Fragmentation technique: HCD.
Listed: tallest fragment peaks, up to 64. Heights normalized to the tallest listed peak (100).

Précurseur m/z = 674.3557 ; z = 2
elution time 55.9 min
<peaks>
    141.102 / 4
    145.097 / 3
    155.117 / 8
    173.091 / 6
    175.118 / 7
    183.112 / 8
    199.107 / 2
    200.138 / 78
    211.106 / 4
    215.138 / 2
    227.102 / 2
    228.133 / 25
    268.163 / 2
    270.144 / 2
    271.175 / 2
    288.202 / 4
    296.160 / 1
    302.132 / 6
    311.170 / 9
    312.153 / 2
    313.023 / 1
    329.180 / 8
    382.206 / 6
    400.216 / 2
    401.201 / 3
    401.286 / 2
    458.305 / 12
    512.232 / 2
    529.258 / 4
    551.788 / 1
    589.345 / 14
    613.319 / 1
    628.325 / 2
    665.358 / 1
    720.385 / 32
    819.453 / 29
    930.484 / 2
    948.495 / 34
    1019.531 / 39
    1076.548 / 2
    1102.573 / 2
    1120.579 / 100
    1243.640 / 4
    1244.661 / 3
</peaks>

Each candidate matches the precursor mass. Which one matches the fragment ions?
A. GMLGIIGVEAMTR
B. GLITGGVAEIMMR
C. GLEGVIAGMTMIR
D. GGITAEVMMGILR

GGITAEVMMGILR, choice D.

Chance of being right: 0.99
Fragment ions:
TA-CO internal	145.097
TA internal	173.091
y1	175.118
a3	200.138
IT internal	215.138
b3	228.133
y2-NH3	271.175
y2	288.202
TAE internal	302.132
b4-H2O	311.170
b4	329.180
b5-H2O	382.206
b5	400.216
TAEV internal	401.201
y3	401.286
y4	458.305
b6	529.258
y10-H2O++	551.788
y5	589.345
b7	628.325
y6	720.385
y7	819.453
y8-H2O	930.484
y8	948.495
y9	1019.531
y10-H2O	1102.573
y10	1120.579